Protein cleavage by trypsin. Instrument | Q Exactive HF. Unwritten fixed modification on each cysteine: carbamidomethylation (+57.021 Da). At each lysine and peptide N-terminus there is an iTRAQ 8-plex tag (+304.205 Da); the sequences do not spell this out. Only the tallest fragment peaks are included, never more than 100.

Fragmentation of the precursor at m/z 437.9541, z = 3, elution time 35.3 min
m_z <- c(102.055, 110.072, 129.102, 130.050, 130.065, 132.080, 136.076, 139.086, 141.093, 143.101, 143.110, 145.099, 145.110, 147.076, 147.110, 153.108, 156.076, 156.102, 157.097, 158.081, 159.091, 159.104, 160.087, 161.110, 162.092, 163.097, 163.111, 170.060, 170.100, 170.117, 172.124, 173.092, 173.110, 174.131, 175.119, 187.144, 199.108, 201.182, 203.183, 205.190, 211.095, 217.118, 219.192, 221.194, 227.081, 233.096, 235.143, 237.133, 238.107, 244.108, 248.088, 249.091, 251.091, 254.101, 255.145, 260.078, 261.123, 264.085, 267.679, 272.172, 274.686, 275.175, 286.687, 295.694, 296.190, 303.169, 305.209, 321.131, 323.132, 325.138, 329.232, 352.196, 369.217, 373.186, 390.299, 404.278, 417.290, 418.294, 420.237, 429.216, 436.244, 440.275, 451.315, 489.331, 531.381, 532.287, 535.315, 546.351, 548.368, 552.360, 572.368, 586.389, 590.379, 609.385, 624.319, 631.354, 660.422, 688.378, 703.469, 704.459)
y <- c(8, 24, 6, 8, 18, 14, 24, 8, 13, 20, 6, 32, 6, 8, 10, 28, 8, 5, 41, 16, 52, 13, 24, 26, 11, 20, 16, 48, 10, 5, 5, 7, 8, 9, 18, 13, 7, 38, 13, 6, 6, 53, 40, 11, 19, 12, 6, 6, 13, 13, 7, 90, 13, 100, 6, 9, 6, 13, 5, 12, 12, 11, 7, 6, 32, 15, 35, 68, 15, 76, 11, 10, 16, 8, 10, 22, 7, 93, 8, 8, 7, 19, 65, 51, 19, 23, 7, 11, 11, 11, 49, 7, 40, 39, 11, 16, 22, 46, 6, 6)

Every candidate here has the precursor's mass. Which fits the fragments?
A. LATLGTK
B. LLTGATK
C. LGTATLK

Answer: A

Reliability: 0.99
Interpreted peaks: 451.315 -> y1, 552.360 -> y2, 609.385 -> y3, 275.175 -> y5+++, 418.294 -> b1, 489.331 -> b2, 590.379 -> b3, 703.469 -> b4, 267.679 -> y2-H2O++, 296.190 -> y3-H2O++, 704.459 -> y4-H2O, 572.368 -> b3-H2O, 390.299 -> a1, 305.209 -> intact tag